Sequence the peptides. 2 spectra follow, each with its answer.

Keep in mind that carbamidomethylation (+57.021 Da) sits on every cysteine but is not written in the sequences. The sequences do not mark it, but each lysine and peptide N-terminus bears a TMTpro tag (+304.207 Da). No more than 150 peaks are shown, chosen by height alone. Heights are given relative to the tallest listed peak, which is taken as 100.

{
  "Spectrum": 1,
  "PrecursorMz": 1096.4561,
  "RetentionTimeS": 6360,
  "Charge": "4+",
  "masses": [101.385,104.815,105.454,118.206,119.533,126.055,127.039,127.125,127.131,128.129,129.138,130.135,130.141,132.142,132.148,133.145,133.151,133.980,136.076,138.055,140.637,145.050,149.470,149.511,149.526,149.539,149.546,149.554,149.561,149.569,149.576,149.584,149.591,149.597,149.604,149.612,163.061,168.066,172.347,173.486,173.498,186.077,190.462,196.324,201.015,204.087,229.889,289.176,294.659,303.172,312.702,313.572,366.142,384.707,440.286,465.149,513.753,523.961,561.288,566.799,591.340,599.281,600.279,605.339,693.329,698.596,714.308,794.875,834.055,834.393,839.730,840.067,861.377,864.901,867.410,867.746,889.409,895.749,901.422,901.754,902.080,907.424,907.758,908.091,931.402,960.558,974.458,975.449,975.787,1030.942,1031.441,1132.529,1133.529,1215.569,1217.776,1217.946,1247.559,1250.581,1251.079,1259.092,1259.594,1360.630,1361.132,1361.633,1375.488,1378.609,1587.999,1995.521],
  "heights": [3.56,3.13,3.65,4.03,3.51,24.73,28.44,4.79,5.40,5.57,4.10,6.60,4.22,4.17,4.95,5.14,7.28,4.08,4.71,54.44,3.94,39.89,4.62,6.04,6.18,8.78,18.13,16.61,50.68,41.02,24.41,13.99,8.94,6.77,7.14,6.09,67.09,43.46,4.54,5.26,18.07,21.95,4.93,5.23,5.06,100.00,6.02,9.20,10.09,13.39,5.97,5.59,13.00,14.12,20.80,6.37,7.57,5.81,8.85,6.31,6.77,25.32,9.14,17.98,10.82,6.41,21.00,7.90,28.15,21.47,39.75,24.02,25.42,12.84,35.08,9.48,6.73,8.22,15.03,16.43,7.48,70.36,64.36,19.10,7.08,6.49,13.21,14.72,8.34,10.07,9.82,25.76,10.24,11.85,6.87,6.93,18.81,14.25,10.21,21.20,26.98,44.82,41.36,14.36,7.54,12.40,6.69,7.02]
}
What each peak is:
599.281 → y(5)+
714.308 → y(6)+
861.377 → y(7)+
974.458 → y(8)+
1132.529 → y(10)+
1247.559 → y(11)+
1378.609 → y(12)+
605.339 → b(2)+
303.172 → b(2)++
384.707 → b(3)++
513.753 → b(6)++
693.329 → b(9)++
561.288 → b(7)-H2O++
440.286 → a(1)+
138.055 → ox HexNAc fragment
168.066 → ox HexNAc-2H2O
186.077 → ox HexNAc-H2O
204.087 → ox HexNAc
366.142 → ox HexHexNAc
839.730 → Y0+++
907.424 → Y1+++
1259.092 → Y0++
1360.630 → Y1++
136.076 → Y immonium
127.125 → reporter ion
127.131 → reporter ion
128.129 → reporter ion
129.138 → reporter ion
130.135 → reporter ion
130.141 → reporter ion
132.142 → reporter ion
132.148 → reporter ion
133.145 → reporter ion
133.151 → reporter ion
600.279 → y(5)+ isotope
840.067 → Y0+++ isotope
907.758 → Y1+++ isotope
908.091 → Y1+++ 2nd isotope
1133.529 → y(10)+ isotope
1259.594 → Y0++ isotope
1361.132 → Y1++ isotope
1361.633 → Y1++ 2nd isotope
Peptide: YHYN[+1864.6342]GSLMDGTLFDSSYSR via the M+1 peak
Conf.: highly likely, 90%
Lower-ranked matches: none
Theoretical neutral mass: 4380.7944 Da

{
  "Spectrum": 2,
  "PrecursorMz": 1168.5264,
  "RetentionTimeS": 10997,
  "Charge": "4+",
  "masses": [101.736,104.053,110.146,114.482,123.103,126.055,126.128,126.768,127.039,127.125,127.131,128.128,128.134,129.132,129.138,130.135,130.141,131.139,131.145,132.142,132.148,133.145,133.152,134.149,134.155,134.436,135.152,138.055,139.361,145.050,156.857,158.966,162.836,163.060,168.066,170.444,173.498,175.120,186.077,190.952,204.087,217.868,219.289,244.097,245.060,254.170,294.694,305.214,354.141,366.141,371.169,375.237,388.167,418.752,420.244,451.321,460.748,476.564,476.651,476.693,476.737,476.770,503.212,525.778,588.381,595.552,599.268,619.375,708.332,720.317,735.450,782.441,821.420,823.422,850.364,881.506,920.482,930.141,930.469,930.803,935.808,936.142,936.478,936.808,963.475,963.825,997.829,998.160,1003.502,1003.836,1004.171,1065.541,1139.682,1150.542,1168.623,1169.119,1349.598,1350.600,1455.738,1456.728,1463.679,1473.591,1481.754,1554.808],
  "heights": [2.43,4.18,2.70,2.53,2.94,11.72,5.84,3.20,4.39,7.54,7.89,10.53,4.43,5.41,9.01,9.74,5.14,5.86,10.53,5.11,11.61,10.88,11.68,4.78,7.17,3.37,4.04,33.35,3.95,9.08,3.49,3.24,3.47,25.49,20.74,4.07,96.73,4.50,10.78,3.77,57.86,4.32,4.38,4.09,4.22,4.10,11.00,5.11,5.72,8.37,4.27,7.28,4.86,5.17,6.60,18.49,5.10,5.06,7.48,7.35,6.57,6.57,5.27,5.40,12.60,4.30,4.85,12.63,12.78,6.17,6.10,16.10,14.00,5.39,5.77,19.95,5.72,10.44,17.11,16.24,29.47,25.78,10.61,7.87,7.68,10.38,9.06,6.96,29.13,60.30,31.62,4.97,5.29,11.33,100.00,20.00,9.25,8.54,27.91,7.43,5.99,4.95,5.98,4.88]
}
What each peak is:
451.321 → y(1)+
588.381 → y(2)+
294.694 → y(2)++
735.450 → y(3)+
418.752 → y(4)++
420.244 → b(1)+
708.332 → b(3)+
821.420 → b(4)+
920.482 → b(5)+
1150.542 → b(7)+
138.055 → ox HexNAc fragment
168.066 → ox HexNAc-2H2O
186.077 → ox HexNAc-H2O
204.087 → ox HexNAc
366.141 → ox HexHexNAc
935.808 → Y0+++
1003.502 → Y1+++
305.214 → intact tag
126.128 → reporter ion
127.125 → reporter ion
127.131 → reporter ion
128.128 → reporter ion
128.134 → reporter ion
129.132 → reporter ion
129.138 → reporter ion
130.135 → reporter ion
130.141 → reporter ion
131.139 → reporter ion
131.145 → reporter ion
132.142 → reporter ion
132.148 → reporter ion
133.145 → reporter ion
133.152 → reporter ion
134.149 → reporter ion
134.155 → reporter ion
135.152 → reporter ion
936.142 → Y0+++ isotope
936.478 → Y0+++ 2nd isotope
936.808 → Y0+++ 3rd isotope
1003.836 → Y1+++ isotope
1004.171 → Y1+++ 2nd isotope
Peptide: DQCIVDDITYNVNDTFHK, glycosylated (about 1865 Da of glycan, composition uncertain), taking the precursor as the M+1 isotope peak
Conf.: highly likely, 90%
Lower-ranked matches: none

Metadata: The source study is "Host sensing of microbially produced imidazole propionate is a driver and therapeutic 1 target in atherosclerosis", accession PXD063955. Sample source (organism): Mus musculus. Proteins were digested with trypsin. MS/MS on Orbitrap Fusion, fragmentation by HCD.